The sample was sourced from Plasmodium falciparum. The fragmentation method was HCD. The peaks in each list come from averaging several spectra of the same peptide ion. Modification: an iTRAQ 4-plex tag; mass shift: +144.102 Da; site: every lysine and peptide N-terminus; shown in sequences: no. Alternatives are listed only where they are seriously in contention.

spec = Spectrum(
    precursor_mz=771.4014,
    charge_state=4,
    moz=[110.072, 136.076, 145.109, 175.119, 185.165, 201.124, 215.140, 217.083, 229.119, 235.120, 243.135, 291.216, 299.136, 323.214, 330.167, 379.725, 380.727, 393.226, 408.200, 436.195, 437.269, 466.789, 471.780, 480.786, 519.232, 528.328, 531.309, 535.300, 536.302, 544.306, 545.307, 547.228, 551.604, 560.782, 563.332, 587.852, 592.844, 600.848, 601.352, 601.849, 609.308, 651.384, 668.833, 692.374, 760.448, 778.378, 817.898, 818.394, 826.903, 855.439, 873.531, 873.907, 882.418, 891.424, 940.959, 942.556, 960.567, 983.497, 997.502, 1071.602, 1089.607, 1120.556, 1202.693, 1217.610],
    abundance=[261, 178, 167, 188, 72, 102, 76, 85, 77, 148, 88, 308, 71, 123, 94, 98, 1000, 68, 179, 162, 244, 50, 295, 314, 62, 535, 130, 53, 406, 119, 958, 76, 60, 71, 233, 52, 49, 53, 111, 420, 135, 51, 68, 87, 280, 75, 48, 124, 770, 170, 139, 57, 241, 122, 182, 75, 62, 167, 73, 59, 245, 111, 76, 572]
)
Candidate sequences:
1. KVEDLSELVEPSNHPHQYEGIFAR (high)
Chemical formula: C132[13C]6H212N36[15N]2O42
Share of listed intensity explained: 83%
Bond coverage: 17 of 23
Labelled peaks: {"380.727": "b4^2+", "545.307": "b7^2+", "826.903": "y14^2+", "1217.610": "y10", "601.849": "b8^2+", "536.302": "b7-18^2+", "480.786": "b6^2+", "471.780": "b6-18^2+", "760.448": "b4", "110.072": "Imm-H", "1089.607": "b7", "437.269": "b5^2+", "882.418": "y15-18^2+", "563.332": "y5", "175.119": "y1", "940.959": "y16^2+", "136.076": "Imm-Y", "855.439": "y7", "145.109": "cleaved tag", "983.497": "y8", "436.195": "PSNH internal", "235.120": "HP internal", "873.531": "b5", "609.308": "y10^2+", "818.394": "y14-17^2+", "323.214": "b3^2+", "891.424": "y15^2+", "1120.556": "y9", "201.124": "LS internal", "330.167": "LSE internal", "243.135": "EL internal", "692.374": "y6", "217.083": "SE internal", "229.119": "VE internal", "215.140": "EL-28 internal", "1202.693": "b8", "942.556": "b6-18", "778.378": "y13^2+", "997.502": "y17^2+", "560.782": "y9^2+", "299.136": "PSN internal", "668.833": "y11-18^2+", "393.226": "y3", "960.567": "b6", "551.604": "y14^3+", "1071.602": "b7-18", "651.384": "b9^2+", "592.844": "b8-18^2+", "817.898": "y14-18^2+"}